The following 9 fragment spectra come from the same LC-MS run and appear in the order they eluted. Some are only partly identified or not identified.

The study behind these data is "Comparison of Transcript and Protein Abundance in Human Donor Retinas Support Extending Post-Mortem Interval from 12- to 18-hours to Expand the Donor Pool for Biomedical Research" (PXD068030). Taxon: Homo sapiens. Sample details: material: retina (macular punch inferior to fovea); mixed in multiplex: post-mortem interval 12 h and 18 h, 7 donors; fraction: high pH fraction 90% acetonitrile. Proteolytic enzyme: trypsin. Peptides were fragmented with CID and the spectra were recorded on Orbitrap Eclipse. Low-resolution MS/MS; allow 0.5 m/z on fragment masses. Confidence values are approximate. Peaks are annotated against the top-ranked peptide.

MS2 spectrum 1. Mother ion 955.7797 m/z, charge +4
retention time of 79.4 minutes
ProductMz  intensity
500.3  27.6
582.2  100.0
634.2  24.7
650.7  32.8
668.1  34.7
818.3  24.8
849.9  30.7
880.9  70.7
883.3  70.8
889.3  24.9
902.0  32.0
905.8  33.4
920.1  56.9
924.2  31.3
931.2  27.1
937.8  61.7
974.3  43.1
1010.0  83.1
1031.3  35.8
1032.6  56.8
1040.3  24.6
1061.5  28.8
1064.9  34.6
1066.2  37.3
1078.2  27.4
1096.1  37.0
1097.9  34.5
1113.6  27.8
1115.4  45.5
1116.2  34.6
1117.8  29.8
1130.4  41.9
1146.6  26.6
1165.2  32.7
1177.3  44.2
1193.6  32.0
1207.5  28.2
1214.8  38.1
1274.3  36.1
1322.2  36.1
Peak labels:
m/z 1010.0: y15 2+
m/z 818.3: b5
m/z 1207.5: b8 +NC(cam)D
Leading candidate: (tmtpro)-VTTVLNC(cam)DHILVMGNGK(tmtpro)VVEFDRPEVLR with an M+1 precursor
Probability: 35%
Alternative assignments: nothing close

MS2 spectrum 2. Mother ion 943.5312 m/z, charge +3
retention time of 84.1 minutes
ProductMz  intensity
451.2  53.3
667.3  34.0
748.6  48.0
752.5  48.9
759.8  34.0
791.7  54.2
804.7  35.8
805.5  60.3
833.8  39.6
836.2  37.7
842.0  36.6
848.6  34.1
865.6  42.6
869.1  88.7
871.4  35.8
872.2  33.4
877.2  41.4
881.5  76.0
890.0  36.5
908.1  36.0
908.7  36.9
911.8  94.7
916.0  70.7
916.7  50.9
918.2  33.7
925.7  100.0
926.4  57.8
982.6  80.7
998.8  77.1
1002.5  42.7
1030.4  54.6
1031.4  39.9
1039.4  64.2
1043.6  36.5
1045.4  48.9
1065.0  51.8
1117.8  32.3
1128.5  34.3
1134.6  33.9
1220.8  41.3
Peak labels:
m/z 451.2: y1 +K(tmtpro)
m/z 752.5: y4 +EN(deam)G
m/z 865.6: y5 +I
m/z 1220.8: y9
m/z 748.6: b11 2+
m/z 805.5: b12 2+ +I
m/z 833.8: b13 2+ +G
m/z 869.1: b14 2+ +A
m/z 925.7: b15 2+ +I
m/z 982.6: b16 2+ +N
m/z 1039.4: b17 2+ +I
Leading candidate: (tmtpro)-GHLDNISNNLLIGAINIEN(deam)GK(tmtpro)
Probability: 25%
Alternative assignments: nothing close

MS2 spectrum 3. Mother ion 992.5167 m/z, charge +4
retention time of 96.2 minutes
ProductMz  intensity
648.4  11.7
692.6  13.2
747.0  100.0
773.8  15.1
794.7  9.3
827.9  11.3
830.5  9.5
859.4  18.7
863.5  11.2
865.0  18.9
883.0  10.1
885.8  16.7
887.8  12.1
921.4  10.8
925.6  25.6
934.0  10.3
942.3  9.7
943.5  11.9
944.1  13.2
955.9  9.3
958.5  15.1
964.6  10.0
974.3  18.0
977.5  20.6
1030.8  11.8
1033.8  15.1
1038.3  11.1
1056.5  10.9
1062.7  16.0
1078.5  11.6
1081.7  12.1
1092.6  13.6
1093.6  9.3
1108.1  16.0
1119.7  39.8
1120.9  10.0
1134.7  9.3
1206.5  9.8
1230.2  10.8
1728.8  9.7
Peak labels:
m/z 1056.5: y9
m/z 1728.8: y16
m/z 865.0: y16 2+
m/z 648.4: b3 +(tmtpro)-MVI
m/z 859.4: b6 +PGG
m/z 1119.7: b15 2+
m/z 747.0: b15 3+
Leading candidate: (tmtpro)-MVIPGGIDVNTYLQK(tmtpro)PSQGMTAADDFFQGTR with an M+1 precursor
Probability: 60%
Alternative assignments: nothing close

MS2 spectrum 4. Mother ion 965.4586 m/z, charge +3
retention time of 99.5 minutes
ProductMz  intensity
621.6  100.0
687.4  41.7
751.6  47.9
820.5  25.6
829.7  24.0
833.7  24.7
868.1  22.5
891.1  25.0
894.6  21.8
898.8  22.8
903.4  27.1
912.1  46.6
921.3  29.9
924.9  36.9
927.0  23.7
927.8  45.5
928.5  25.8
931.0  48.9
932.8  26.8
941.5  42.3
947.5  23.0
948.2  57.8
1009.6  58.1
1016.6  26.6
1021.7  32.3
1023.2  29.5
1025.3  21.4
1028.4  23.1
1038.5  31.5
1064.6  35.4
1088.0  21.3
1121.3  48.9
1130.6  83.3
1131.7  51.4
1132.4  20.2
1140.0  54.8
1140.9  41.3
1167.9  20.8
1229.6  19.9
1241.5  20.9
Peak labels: none made
Leading candidate: no confident match

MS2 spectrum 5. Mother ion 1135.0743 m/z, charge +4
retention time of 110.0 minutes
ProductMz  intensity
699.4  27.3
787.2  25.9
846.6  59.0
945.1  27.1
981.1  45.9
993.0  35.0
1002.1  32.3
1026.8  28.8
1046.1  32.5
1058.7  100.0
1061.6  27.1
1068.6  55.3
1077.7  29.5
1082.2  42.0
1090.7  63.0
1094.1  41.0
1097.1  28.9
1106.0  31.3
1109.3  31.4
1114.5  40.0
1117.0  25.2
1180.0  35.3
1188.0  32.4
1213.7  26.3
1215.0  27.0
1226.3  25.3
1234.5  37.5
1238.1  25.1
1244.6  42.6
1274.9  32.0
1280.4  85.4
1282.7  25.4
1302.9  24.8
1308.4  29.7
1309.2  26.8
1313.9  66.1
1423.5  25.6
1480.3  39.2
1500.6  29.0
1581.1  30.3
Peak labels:
m/z 699.4: y3 +TFK(tmtpro)
m/z 846.6: y4 +F
m/z 1061.6: y6 +SQ
m/z 787.2: b8 2+
m/z 1002.1: b12 2+
m/z 1058.7: b13 2+ +L
m/z 1109.3: b14 2+ +T
m/z 1180.0: b16 2+ +AA
m/z 1244.6: b17 2+ +Q(deam)
m/z 1423.5: b20 2+ +QET
m/z 1480.3: b21 2+ +L
m/z 1581.1: b23 2+ +SD
m/z 1117.0: y16-NH3 2+ or y16-H2O 2+
Leading candidate: (tmtpro)-EALK(tmtpro)DEYDDLSDLTAAQ(deam)QETLSDWESQFTFK(tmtpro)
Probability: 45%
Alternative assignments: (tmtpro)-EALK(tmtpro)DEYDDLSDLTAAQQETLSDWESQFTFK(tmtpro) with an M+1 precursor (confidence 15%); (tmtpro)-EALK(tmtpro)DEYDDLSDLTAAQQ(deam)ETLSDWESQFTFK(tmtpro) (confidence 15%)

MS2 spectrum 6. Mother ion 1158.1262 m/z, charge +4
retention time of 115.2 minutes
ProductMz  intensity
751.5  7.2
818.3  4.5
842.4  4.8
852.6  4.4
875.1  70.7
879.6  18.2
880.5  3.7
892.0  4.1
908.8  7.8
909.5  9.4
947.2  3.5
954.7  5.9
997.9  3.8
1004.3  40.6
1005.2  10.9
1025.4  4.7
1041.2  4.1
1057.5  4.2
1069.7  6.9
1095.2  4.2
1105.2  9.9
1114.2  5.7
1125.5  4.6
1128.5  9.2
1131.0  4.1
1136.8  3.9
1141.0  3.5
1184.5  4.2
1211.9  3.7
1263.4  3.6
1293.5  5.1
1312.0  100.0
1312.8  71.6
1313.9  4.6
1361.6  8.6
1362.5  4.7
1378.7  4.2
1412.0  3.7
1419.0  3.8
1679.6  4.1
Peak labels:
m/z 1263.4: y21 2+
m/z 1312.0: y22 2+ +P
m/z 875.1: y22 3+
m/z 1361.6: y23 2+ +V
m/z 879.6: b5
m/z 1004.3: b15 2+
m/z 880.5: b5 isotope
Leading candidate: (tmtpro)-LFSVQPDSVLEDC(cam)LVPPDSEIVFPLDIGVVGHVAQTK(tmtpro) with an M+1 precursor
Probability: 45%
Alternative assignments: (tmtpro)-LFSVQPDSVLEDC(cam)LVPPDSEIVFPLDIGVVGHVAQ(deam)TK(tmtpro) (confidence 10%)
The 1 Da shift has two readings: isotope or deamidation.

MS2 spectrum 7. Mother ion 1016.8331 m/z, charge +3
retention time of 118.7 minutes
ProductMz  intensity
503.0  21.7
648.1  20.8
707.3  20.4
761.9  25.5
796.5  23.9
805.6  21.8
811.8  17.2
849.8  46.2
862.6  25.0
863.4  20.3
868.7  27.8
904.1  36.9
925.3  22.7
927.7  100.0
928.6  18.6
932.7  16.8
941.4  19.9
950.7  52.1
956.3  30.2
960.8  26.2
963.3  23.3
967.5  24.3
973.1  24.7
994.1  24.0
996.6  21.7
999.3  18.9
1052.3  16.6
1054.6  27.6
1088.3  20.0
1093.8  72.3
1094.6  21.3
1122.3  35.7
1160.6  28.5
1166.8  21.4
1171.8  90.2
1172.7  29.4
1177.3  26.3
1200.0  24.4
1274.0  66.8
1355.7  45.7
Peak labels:
m/z 503.0: y4
m/z 707.3: y6 +GF
m/z 967.5: b6
m/z 1166.8: b8 +QA
m/z 648.1: b10 2+ +GA
m/z 805.6: b13 2+ +DIS
m/z 927.7: b15 2+ +MI
m/z 956.3: b16 2+ +G
m/z 1093.8: b18 2+ +QF
m/z 1122.3: b19 2+ +G
m/z 1171.8: b20 2+ +V
m/z 1200.0: b21 2+ +G
m/z 1274.0: b22 2+ +F
m/z 796.5: b13-H2O 2+
Leading candidate: (tmtpro)-AFMEALQAGADISMIGQFGVGFYSAY
Probability: 60%
Alternative assignments: nothing close

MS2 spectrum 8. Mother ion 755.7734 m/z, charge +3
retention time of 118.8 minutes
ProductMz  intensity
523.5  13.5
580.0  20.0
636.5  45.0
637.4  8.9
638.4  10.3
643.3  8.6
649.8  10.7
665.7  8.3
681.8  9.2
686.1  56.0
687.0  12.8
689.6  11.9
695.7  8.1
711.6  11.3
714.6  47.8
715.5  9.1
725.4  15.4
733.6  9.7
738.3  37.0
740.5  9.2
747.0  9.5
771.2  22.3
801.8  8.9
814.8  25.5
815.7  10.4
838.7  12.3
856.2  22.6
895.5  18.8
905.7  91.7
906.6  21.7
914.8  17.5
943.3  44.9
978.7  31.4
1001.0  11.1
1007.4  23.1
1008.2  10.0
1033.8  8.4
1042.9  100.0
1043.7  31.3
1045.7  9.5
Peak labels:
m/z 638.4: y7
m/z 725.4: y8 +S
m/z 838.7: y9 +L
m/z 895.5: y10 +G
m/z 1045.7: b7
m/z 686.1: b10 2+ +LIV
m/z 714.6: b11 2+ +G
m/z 771.2: b12 2+ +L
m/z 814.8: b13 2+ +S
m/z 914.8: b15 2+ +TV
m/z 943.3: b16 2+ +G
m/z 978.7: b17 2+ +A
m/z 1007.4: b18 2+ +G
m/z 1042.9: b19 2+ +A
m/z 856.2: b14-H2O 2+
m/z 905.7: b15-H2O 2+
m/z 1033.8: b19-H2O 2+
Leading candidate: (tmtpro)-IDNSVLVLIVGLSTVGAGAY
Probability: 90%
Alternative assignments: nothing close

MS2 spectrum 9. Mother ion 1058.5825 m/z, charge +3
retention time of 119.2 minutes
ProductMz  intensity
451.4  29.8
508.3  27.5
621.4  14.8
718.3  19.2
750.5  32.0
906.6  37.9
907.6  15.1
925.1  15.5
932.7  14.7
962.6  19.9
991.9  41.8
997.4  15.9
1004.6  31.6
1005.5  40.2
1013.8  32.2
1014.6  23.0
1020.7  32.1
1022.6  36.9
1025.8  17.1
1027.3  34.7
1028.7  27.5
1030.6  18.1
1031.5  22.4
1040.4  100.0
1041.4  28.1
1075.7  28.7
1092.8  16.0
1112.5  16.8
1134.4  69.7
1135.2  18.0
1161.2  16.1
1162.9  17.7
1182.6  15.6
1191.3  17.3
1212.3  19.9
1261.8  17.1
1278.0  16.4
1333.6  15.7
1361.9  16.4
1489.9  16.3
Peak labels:
m/z 451.4: y1 +K(tmtpro)
m/z 508.3: y2 +G
m/z 621.4: y3 +L
m/z 750.5: y4 +E
m/z 906.6: y6 +GV
m/z 1092.8: y7 +W
m/z 1191.3: y18 2+
m/z 962.6: b6
m/z 1075.7: b7 +I
m/z 1261.8: b8 +W
m/z 1489.9: b10 +DI
m/z 1134.4: b16 2+
m/z 1212.3: b18 2+ +GV
m/z 1333.6: b20 2+ +EL
m/z 1361.9: b21 2+ +G
m/z 1162.9: y17 2+ or b17 2+
m/z 907.6: y6 isotope
Leading candidate: (tmtpro)-IFVQGIIWDINSFDQWGVELGK(tmtpro) with an M+1 precursor
Probability: 70%
Alternative assignments: (tmtpro)-IFVQGIIWDIN(deam)SFDQWGVELGK(tmtpro) (confidence 15%)
The 1 Da shift has two readings: isotope or deamidation.